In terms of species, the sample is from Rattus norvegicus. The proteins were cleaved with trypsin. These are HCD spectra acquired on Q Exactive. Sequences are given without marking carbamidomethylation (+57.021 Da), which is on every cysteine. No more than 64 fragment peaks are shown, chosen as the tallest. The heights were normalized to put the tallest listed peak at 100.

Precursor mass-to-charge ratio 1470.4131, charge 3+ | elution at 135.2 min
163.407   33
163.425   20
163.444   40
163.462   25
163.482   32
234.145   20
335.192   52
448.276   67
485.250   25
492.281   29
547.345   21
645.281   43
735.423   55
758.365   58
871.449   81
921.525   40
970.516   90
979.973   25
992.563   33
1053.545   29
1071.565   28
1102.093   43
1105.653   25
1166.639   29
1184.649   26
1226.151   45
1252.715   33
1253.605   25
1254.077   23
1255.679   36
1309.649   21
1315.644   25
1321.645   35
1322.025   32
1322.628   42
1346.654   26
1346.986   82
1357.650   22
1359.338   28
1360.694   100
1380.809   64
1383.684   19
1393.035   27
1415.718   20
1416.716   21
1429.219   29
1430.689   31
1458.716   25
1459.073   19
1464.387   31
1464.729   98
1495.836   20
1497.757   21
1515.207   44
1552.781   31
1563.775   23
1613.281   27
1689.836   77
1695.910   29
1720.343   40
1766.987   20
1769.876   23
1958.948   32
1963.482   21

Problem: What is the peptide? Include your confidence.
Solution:
1. FLSHCLLVTLACHHPGDFTPAMHASLDKFLASVSTVLTSK 99%

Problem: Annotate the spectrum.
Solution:
mz,ion
234.15,y2
335.19,y3
448.28,y4
485.25,b4
547.35,y5
645.28,b5
735.42,y7
758.37,b6
871.45,b7
921.53,y9
970.52,b8
979.97,b17^2
992.56,y10
1053.55,b9-18
1071.57,b9
1102.09,y21^2
1105.65,y11
1166.64,b10-18
1184.65,b10
1226.15,y23^2
1252.72,y12
1253.61,b22^2
1255.68,b11
1357.65,b24^2
1360.69,y26^2
1380.81,y13
1415.72,b12
1416.72,b12 isotope
1429.22,y27^2
1464.73,precursor-17^3
1495.84,y14
1497.76,y28^2
1515.21,b27^2
1552.78,b13
1613.28,y30^2
1689.84,b14
1766.99,y17
1958.95,b17

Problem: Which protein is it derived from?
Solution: Hemoglobin subunit alpha-1/2 (Hba1, P01946), residues 101 to 140; the same sequence is also encoded elsewhere (other genes: 4).